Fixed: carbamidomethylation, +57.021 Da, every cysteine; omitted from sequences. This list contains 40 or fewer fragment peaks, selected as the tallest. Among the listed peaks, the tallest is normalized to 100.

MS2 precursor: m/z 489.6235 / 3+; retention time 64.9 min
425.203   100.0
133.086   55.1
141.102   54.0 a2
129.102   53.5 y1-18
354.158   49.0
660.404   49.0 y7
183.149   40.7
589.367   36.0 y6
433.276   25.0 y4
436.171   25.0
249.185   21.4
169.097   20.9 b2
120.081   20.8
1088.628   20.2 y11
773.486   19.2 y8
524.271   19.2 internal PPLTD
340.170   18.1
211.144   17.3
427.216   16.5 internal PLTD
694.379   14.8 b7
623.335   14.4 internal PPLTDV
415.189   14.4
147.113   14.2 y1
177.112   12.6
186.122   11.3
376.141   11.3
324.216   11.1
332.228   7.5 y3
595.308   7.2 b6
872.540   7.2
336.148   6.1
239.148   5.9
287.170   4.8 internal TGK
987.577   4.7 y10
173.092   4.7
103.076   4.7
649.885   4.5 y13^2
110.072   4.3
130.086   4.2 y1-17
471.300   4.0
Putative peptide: APPLTDVIAGVTGKK - near certain, 99%
Theoretical neutral mass: 1465.8504 Da
Bond coverage: 10 of 14
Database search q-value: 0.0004
Observed mass: 1465.849 Da

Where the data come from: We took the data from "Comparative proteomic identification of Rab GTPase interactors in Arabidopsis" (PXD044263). Species: Arabidopsis thaliana. Proteins were subjected to digestion with trypsin. MS/MS acquired on Q Exactive.